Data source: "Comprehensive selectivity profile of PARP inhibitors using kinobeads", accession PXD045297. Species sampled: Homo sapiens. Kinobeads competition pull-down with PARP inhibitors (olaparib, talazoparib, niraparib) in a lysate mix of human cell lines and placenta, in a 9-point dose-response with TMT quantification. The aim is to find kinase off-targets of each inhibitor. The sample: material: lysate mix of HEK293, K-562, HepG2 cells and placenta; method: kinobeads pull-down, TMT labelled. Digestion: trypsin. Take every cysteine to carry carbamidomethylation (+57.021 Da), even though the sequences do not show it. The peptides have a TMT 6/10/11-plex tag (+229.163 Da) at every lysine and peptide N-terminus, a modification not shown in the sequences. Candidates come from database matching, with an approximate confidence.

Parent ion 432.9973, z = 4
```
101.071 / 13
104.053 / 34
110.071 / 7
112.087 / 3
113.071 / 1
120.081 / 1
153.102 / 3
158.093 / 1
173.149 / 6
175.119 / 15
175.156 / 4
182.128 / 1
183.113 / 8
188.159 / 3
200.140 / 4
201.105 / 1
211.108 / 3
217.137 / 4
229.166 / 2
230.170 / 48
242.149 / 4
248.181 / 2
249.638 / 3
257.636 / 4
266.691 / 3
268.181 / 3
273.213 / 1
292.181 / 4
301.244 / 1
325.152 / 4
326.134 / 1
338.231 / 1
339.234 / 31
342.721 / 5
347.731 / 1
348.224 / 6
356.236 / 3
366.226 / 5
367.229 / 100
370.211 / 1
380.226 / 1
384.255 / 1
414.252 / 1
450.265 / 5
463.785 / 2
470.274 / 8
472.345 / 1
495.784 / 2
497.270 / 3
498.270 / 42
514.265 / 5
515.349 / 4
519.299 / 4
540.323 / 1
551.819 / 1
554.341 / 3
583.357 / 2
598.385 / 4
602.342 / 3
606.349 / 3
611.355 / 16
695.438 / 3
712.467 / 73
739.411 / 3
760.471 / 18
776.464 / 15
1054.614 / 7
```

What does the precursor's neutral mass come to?
1727.960 Da, which is the difference m/z − 1.00728 multiplied by 4.

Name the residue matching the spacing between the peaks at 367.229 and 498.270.
The match is methionine (M): gap 131.041, residue mass 131.040.

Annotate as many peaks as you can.
175.119 [y1], 266.691 [y2++], 776.464 [y4], 495.784 [y6++], 367.229 [b1], 498.270 [b2], 249.638 [b2++], 611.355 [b3], 739.411 [b4], 370.211 [b4++], 158.093 [y1-NH3], 515.349 [y2-NH3], 712.467 [y4-CH4SO], 380.226 [y4-NH3++], 463.785 [y6-CH4SO++], 1054.614 [y7-CH4SO], 339.234 [a1], 470.274 [a2], 583.357 [a3], 242.149 [LQ internal], 101.071 [immonium Q], 104.053 [immonium M], 110.071 [immonium H], 112.087 [immonium R-NH3], 230.170 [intact tag]

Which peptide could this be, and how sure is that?
  HMLQVDPM[Oxidation]KR: 99%

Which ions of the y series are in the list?
y1, y2, y4 and y6.

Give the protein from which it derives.
5'-AMP-activated protein kinase catalytic subunit alpha-1 (PRKAA1, Q13131), residues 258 to 267.

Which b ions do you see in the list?
b1, b2, b3 and b4.